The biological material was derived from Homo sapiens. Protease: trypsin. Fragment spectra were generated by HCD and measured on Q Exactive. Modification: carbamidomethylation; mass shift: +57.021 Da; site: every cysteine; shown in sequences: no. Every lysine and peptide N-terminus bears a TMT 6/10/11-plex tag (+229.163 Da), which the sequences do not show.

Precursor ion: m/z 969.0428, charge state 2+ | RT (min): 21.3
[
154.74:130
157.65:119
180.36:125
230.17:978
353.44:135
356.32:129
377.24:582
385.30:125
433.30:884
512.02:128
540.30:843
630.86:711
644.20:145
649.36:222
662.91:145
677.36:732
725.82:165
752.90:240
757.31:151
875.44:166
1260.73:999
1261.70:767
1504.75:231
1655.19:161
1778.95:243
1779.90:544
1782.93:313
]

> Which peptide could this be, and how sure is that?
FYHPEKEDGK (prob. 0.98)

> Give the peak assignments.
433.30 y2, 377.24 b1, 540.30 b2, 677.36 b3, 1260.73 b6, 630.86 b6++, 752.90 b8++, 649.36 a3, 230.17 whole tag

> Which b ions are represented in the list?
b1, b2, b3, b6 and b8.

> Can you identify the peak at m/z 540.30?
The signal at m/z 540.30 corresponds to b2, namely the first 2 residues (FY), charge 1+.

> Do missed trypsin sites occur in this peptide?
Yes: after K6 (1 in all).

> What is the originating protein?
Complement C3 (C3, P01024), residues 1492 to 1501.